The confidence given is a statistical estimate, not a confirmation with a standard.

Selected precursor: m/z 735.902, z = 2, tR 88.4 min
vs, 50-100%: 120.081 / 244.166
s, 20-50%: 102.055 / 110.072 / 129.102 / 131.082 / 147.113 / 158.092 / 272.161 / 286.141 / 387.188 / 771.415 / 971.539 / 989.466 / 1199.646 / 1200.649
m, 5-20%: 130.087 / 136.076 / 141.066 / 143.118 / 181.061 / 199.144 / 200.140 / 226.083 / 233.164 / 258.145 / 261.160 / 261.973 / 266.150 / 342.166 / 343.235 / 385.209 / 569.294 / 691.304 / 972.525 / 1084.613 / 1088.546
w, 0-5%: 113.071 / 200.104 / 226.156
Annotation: 147.11: y1, 343.24: y3, 771.42: y7, 971.54: y9, 1084.61: y10, 1199.65: y11, 272.16: b2, 387.19: b3, 129.10: y1-H2O, 130.09: y1-NH3, 569.29: b5-H2O, 131.08: a1, 244.17: a2, 258.15: internal-SLG, 110.07: imm. H, 120.08: imm. F, 1200.65: y11 M+1
Proposed peptides:
- (cam)-TLDLSLGFSHPVK: tentative
- (cam)-TLDLSLGFSHVPK: doubtful
The peaks leave doubt about the order of one residue pair.
Measured neutral mass: 1469.789 Da

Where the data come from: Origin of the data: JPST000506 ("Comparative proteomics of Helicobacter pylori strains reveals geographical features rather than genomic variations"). Experimental condition: organism: Helicobacter pylori. The proteins had been digested by trypsin.